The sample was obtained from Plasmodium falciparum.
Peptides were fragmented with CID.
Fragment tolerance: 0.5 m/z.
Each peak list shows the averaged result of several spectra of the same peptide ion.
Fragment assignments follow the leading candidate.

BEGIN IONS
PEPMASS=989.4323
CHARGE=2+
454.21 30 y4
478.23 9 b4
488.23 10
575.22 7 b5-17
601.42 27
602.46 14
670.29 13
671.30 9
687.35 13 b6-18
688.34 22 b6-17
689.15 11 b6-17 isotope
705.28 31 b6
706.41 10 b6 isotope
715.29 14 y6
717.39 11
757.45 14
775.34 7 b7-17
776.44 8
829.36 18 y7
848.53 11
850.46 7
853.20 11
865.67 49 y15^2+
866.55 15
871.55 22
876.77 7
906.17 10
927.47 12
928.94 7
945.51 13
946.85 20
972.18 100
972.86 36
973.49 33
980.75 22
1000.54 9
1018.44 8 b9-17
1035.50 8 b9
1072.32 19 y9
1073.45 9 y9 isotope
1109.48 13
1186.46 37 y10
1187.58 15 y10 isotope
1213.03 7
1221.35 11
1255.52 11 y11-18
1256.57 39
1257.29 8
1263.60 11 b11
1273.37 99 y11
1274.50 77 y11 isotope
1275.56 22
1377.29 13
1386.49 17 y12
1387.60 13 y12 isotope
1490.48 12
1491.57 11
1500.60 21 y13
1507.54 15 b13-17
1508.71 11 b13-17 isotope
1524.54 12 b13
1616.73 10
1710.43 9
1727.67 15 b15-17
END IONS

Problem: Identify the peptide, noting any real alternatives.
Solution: TFNDNISNENNNFGYSK - 99%

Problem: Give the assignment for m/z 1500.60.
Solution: m/z 1500.60, ion y13, the last 13 residues (NISNENNNFGYSK), charge 1+.

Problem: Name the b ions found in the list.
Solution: b4, b6, b9, b11 and b13.

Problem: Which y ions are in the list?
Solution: y4, y6, y7, y9, y10, y11, y12, y13 and y15.